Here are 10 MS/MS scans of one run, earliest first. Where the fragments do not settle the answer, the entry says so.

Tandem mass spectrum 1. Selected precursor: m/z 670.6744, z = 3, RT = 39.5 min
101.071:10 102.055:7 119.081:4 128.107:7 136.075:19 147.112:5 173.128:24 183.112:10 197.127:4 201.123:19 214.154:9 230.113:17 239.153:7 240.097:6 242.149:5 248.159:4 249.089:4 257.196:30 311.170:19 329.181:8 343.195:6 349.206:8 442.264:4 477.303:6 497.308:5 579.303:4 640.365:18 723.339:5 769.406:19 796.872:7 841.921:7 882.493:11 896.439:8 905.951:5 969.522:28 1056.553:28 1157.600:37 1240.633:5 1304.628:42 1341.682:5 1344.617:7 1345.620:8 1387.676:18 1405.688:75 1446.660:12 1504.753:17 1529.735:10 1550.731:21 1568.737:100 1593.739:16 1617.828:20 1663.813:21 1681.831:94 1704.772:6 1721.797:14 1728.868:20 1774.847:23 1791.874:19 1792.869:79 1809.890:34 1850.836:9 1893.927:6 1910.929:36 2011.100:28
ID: VTQLYTM(ox)TSSLEYKTTK
Certainty: 0.99
Also possible: n/a
Theoretical neutral mass: 2009.0027 Da
Matched intensity: 80%
Cleavages seen: 16 of 16
Peak assignments: 101.07 is imm(Q); 102.06 is imm(E); 136.08 is imm(Y); 147.11 is y1; 173.13 is a2; 183.11 is b2-H2O; 201.12 is b2; 214.15 is internal QL-CO; 230.11 is internal TQ; 239.15 is y4++; 242.15 is internal QL; 248.16 is y2; 249.09 is internal TM(ox); 311.17 is b3-H2O; 329.18 is b3; 343.20 is internal TQL; 349.21 is y3; 442.26 is b4; 477.30 is y4; 579.30 is y10++; 640.37 is y5; 769.41 is y6; 882.49 is y7; 896.44 is y15-H2O++; 969.52 is y8; 1056.55 is y9; 1157.60 is y10; 1240.63 is y11-CH4SO; 1304.63 is y11; 1341.68 is y12-CH4SO; 1387.68 is y12-H2O; 1405.69 is y12; 1504.75 is y13-CH4SO; 1550.73 is y13-H2O; 1568.74 is y13; 1617.83 is y14-CH4SO; 1663.81 is y14-H2O; 1681.83 is y14; 1791.87 is y15-H2O; 1792.87 is y15-NH3; 1809.89 is y15; 1910.93 is y16

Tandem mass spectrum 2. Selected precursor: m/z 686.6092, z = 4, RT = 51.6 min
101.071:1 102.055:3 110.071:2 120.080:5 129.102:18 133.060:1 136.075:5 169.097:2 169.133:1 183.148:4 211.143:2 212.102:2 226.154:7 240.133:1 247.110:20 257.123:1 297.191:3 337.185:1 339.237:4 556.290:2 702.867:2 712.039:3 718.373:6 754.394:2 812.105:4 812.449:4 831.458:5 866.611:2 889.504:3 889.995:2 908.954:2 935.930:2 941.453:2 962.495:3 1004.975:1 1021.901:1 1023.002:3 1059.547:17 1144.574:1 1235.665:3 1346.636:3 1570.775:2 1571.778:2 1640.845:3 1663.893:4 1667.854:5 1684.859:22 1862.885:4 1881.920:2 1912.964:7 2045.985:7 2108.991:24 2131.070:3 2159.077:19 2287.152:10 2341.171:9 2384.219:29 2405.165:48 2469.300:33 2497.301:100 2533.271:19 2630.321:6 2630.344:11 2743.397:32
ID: LPKPAKPMSQMRM(ox)ATPMLMRALPM
Certainty: 0.40
Also possible: LPKPAKPMSQM(ox)RMATPMLMRALPM (prob. 0.35); LPKPAKPM(ox)SQMRMATPMLMRALPM (prob. 0.15)
Peak assignments for the first candidate: 101.07 is imm(Q); 169.10 is internal PA; 183.15 is a2; 211.14 is b2; 226.15 is internal PK; 247.11 is y2; 297.19 is internal KPA; 339.24 is b3; 718.37 is y6; 831.46 is y7; 962.50 is y8; 1059.55 is y9; 1684.86 is b15; 1862.89 is y16-H2O; 1912.96 is b17; 2108.99 is y18; 2341.17 is y21-CH4SO; 2384.22 is b21; 2405.17 is y21; 2469.30 is a22; 2497.30 is b22; 2533.27 is y22; 2630.32 is y23; 2743.40 is p

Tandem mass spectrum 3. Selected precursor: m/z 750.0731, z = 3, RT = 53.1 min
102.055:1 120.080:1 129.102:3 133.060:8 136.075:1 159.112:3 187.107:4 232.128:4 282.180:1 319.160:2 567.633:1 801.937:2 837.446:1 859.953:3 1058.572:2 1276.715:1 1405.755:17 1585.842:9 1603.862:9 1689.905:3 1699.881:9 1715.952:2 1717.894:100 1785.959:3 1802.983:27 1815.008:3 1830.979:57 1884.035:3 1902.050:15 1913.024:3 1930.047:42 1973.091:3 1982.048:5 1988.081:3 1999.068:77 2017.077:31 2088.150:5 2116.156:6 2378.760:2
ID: DIRSKRPFYIEPTNIVSVN
Certainty: 0.90
Also possible: n/a
Theoretical neutral mass: 2247.2012 Da
Matched intensity: 93%
Cleavages seen: 8 of 18
Peak assignments: 102.06 is imm(E); 120.08 is imm(F); 133.06 is y1; 136.08 is imm(Y); 159.11 is internal VS-CO; 187.11 is internal VS; 232.13 is y2; 319.16 is y3; 1058.57 is b18++; 1276.72 is b10; 1405.76 is b11; 1585.84 is b13-H2O; 1603.86 is b13; 1689.91 is a14; 1699.88 is b14-H2O; 1717.89 is b14; 1802.98 is a15; 1830.98 is b15; 1902.05 is a16; 1913.02 is b16-NH3; 1930.05 is b16; 1999.07 is b17-H2O; 2017.08 is b17; 2088.15 is a18; 2116.16 is b18

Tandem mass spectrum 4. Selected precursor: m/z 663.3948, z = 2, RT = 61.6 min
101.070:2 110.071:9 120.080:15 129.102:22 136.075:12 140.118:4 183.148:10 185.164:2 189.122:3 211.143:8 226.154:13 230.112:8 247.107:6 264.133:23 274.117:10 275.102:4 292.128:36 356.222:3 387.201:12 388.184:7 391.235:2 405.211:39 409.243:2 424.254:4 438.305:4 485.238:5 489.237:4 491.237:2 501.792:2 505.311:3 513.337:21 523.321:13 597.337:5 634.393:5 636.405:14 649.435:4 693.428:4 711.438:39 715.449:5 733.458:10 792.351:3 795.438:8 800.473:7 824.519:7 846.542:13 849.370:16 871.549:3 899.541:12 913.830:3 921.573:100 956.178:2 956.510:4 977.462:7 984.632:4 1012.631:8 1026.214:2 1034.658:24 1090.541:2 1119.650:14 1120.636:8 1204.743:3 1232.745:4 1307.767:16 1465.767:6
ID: QYLPLPTPKVIG
Certainty: 0.99
Also possible: n/a
Theoretical neutral mass: 1324.7755 Da
Matched intensity: 69%
Cleavages seen: 6 of 11
Peak assignments: 101.07 is a1; 136.08 is imm(Y); 183.15 is internal LP-CO; 189.12 is y2; 211.14 is internal LP; 226.15 is internal PK; 264.13 is a2; 274.12 is b2-H2O; 275.10 is b2-NH3; 292.13 is b2; 356.22 is y7++; 387.20 is b3-H2O; 388.18 is b3-NH3; 405.21 is b3; 409.24 is internal PLPT; 424.25 is internal PTPK; 438.31 is internal PKVI; 485.24 is b4-NH3; 513.34 is y5; 523.32 is internal PTPKV; 597.34 is b5-H2O; 634.39 is internal PLPTPK; 636.41 is internal PTPKVI; 693.43 is y7-H2O; 711.44 is y7; 795.44 is b7-H2O; 824.52 is y8; 921.57 is y9; 1034.66 is y10; 1119.65 is b10-H2O; 1120.64 is b10-NH3; 1232.75 is b11-H2O

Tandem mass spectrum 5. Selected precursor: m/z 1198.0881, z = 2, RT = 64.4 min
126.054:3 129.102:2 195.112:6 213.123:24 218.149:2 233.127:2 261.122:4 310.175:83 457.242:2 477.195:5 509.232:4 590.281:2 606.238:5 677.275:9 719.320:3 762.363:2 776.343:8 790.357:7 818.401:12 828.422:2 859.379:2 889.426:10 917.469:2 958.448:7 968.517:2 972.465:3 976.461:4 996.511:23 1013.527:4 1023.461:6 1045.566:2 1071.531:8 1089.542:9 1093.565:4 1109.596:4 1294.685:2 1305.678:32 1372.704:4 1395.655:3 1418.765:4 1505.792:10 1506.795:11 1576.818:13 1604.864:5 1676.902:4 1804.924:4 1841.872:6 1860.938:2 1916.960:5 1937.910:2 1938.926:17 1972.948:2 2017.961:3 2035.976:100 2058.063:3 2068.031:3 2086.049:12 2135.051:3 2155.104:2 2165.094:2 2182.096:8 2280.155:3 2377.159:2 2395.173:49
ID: YPVPPPYSVATSLPTYDEAEKA
Certainty: 0.90
Also possible: n/a
Theoretical neutral mass: 2394.1631 Da
Matched intensity: 37%
Cleavages seen: 7 of 21
Peak assignments: 218.15 is y2; 233.13 is a2; 261.12 is b2; 457.24 is b4; 477.20 is internal PTYD; 606.24 is internal PTYDE; 677.28 is internal PTYDEA; 1023.46 is y9; 1372.70 is b13; 1395.66 is y13; 1841.87 is y17; 1938.93 is y18; 2017.96 is y19-H2O; 2035.98 is y19; 2135.05 is y20; 2395.17 is p
Likely co-fragmented peptide: LPSYEEAVSLPYKVPEGGPAPPP [z=2] - 213.12 is y2; 310.18 is y3; 590.28 is b5; 719.32 is b6; 790.36 is b7; 818.40 is y9; 889.43 is b8; 917.47 is y10; 976.46 is b9; 1045.57 is y11; 1089.54 is b10; 1305.68 is y13; 1418.77 is y14; 1505.79 is y15; 1576.82 is b14; 1604.86 is y16; 1916.96 is b18; 2182.10 is b21

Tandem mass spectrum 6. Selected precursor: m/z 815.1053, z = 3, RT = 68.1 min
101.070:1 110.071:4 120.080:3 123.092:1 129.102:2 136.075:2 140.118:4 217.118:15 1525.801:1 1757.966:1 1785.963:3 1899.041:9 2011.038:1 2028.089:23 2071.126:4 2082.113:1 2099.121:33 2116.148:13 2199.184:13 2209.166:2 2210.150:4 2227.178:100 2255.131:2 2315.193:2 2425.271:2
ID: KPEDRPTFVALRDFLLEAQPT
Certainty: 0.90
Also possible: n/a
Theoretical neutral mass: 2442.2907 Da
Matched intensity: 88%
Cleavages seen: 7 of 20
Peak assignments: 101.07 is imm(Q); 120.08 is imm(F); 217.12 is y2; 1525.80 is b13; 1757.97 is a15; 1785.96 is b15; 1899.04 is b16; 2028.09 is b17; 2071.13 is a18; 2099.12 is b18; 2199.18 is a19; 2209.17 is b19-H2O; 2210.15 is b19-NH3; 2227.18 is b19; 2315.19 is y20

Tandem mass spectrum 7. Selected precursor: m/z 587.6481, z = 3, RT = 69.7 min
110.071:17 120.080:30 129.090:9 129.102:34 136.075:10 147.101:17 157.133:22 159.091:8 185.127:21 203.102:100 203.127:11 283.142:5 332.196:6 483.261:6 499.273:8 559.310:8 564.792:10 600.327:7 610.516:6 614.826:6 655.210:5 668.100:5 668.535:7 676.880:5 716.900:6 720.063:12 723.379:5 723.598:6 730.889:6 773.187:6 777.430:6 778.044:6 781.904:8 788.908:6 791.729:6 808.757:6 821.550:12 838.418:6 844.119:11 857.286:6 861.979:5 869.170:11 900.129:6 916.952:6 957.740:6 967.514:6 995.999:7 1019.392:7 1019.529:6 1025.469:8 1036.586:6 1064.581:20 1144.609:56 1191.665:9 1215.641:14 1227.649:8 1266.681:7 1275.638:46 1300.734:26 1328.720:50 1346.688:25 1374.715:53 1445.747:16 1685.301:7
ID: LAFYWILRAGHMVPS
Certainty: 0.99
Also possible: n/a
Theoretical neutral mass: 1759.9232 Da
Matched intensity: 37%
Cleavages seen: 7 of 14
Peak assignments: 110.07 is imm(H); 120.08 is imm(F); 136.08 is imm(Y); 157.13 is a2; 159.09 is imm(W); 185.13 is b2; 203.10 is y2; 332.20 is b3; 559.31 is b9-NH3++; 788.91 is y13++; 967.51 is y9; 1191.67 is b10; 1266.68 is y11; 1300.73 is a11; 1328.72 is b11

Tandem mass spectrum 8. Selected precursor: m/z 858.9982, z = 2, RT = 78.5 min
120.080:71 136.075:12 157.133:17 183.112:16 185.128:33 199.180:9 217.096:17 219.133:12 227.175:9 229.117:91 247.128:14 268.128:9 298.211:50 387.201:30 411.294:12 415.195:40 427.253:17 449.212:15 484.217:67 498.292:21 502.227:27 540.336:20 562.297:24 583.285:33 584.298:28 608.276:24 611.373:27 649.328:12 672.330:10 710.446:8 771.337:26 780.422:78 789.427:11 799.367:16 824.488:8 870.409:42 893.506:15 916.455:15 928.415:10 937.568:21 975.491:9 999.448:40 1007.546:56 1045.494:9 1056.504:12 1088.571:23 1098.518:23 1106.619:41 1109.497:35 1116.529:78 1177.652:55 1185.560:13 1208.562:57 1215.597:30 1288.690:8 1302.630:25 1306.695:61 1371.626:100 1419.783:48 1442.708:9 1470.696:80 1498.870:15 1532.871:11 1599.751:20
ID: AIILEAVNLPVHDISL
Certainty: 0.99
Also possible: n/a
Theoretical neutral mass: 1715.9822 Da
Matched intensity: 37%
Cleavages seen: 10 of 15
Peak assignments: 157.13 is a2; 185.13 is b2; 219.13 is y2; 298.21 is b3; 411.29 is b4; 427.25 is internal ILEA; 449.21 is internal PVHD; 540.34 is b5; 562.30 is internal PVHDI; 584.30 is y5; 611.37 is b6; 649.33 is internal PVHDIS; 710.45 is b7; 780.42 is y7; 824.49 is b8; 893.51 is y8; 937.57 is b9; 1007.55 is y9; 1106.62 is y10; 1177.65 is y11; 1288.69 is y12-H2O; 1306.70 is y12; 1419.78 is y13; 1498.87 is b14; 1532.87 is y14

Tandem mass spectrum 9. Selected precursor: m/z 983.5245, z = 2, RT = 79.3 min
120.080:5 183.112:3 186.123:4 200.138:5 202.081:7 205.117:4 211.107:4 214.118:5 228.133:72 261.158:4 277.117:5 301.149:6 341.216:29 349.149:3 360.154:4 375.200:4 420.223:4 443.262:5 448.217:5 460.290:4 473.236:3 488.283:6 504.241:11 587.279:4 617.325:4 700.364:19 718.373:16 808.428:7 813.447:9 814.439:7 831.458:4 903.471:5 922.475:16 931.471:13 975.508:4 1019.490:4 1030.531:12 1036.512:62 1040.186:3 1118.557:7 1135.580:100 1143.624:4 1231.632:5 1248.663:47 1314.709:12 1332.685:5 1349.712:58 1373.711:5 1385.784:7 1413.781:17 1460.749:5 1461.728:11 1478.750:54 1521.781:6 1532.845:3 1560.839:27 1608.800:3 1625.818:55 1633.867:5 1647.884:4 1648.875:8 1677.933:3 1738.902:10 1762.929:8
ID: LNIFETIVNNRVFSNVS
Certainty: 0.99
Also possible: n/a
Theoretical neutral mass: 1965.0320 Da
Matched intensity: 89%
Cleavages seen: 14 of 16
Peak assignments: 120.08 is imm(F); 186.12 is internal VN-CO; 200.14 is a2; 202.08 is internal SN; 205.12 is y2; 211.11 is b2-NH3; 214.12 is internal VN; 228.13 is b2; 261.16 is internal IF; 277.12 is internal FE; 301.15 is y3-H2O; 341.22 is b3; 349.15 is internal FSN; 375.20 is internal NIF; 448.22 is internal VFSN; 460.29 is a4; 488.28 is b4; 504.24 is internal NIFE; 617.33 is b5; 700.36 is b6-H2O; 718.37 is b6; 808.43 is y7; 813.45 is b7-H2O; 831.46 is b7; 922.48 is y8; 1019.49 is y9-NH3; 1036.51 is y9; 1118.56 is y10-NH3; 1135.58 is y10; 1231.63 is y11-NH3; 1248.66 is y11; 1314.71 is b11; 1332.69 is y12-NH3; 1349.71 is y12; 1385.78 is a12; 1413.78 is b12; 1460.75 is y13-H2O; 1461.73 is y13-NH3; 1478.75 is y13; 1532.85 is a13; 1560.84 is b13; 1608.80 is y14-NH3; 1625.82 is y14; 1647.88 is b14; 1648.88 is b14 iso1; 1738.90 is y15

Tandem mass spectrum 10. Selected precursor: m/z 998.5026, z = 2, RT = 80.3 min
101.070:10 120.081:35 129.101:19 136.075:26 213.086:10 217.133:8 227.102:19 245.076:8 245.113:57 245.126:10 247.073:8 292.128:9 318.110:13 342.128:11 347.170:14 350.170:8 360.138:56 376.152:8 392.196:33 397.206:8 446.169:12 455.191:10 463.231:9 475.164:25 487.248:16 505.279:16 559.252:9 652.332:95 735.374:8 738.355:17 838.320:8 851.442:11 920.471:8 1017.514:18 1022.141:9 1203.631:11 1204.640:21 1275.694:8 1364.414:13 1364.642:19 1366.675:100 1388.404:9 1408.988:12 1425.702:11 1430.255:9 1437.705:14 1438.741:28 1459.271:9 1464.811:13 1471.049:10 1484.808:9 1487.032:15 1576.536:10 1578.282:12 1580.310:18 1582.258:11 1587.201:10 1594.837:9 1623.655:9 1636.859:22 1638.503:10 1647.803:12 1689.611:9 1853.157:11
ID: IVDMLYLKDLAFVDPED
Certainty: 0.90
Also possible: n/a
Theoretical neutral mass: 1994.9911 Da
Matched intensity: 18%
Cleavages seen: 4 of 16
Peak assignments: 120.08 is imm(F); 136.08 is imm(Y); 245.08 is y2-H2O; 342.13 is y3-H2O; 360.14 is y3; 475.16 is y4; 735.37 is b6; 1275.69 is b11; 1636.86 is b14

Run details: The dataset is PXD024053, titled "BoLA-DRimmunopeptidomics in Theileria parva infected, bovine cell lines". This sample is of Bos taurus origin. Immunopeptidomics of Theileria parva-infected bovine lymphocyte cell lines with defined BoLA genotypes, to identify parasite peptides presented by BoLA-I and BoLA-DR as candidate T-cell antigens. These runs hold BoLA-DR (ILA-21) eluted peptides from individual cell lines, split into pooled odd and even HPLC fractions. Sample preparation did not include digestion with a protease.